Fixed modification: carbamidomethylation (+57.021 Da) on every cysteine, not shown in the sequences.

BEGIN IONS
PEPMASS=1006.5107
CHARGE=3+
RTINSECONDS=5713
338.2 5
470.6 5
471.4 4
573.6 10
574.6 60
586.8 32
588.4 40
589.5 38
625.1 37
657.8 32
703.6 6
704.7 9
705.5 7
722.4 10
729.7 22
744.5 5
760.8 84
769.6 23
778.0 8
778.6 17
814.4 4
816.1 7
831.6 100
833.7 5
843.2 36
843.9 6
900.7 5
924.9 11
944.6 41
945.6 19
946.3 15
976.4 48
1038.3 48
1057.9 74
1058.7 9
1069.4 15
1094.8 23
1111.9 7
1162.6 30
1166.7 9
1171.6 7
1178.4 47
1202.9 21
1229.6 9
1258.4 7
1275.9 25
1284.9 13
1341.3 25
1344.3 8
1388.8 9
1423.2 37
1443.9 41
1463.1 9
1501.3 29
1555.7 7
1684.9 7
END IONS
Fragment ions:
574.6  b4
588.4  y4
703.6  y5
760.8  y6
769.6  b12-H2O 2+
778.6  b12 2+
831.6  y7
843.2  b13 2+
924.9  b14 2+
944.6  y8
945.6  y8 13C
1057.9  y9
1229.6  b9
1463.1  y12
1684.9  b13
Peptide matches:
* [-17.0265]-QYLWLFEEHNVLEYLILAGDHLYR (prob. 99%)
Molecular formula: C145H205N33O38
Calculated mass: 3016.5123 Da
Error: -0.7 ppm
Matched intensity: 42%
Cleavages seen: 11 of 23
Precursor neutral mass: 3016.510 Da
Residues whose order the peaks leave open: Q1-W4, L5-H9, N10-L12, H21-R24

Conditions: Sample from Arabidopsis thaliana. Sample details: material: plasma membrane fraction, GFP-trap co-immunoprecipitate. Protease for the digest: trypsin. Fragmentation was carried out by CID, with LTQ Orbitrap Elite as the instrument. Fragment m/z values are accurate only to about 0.5.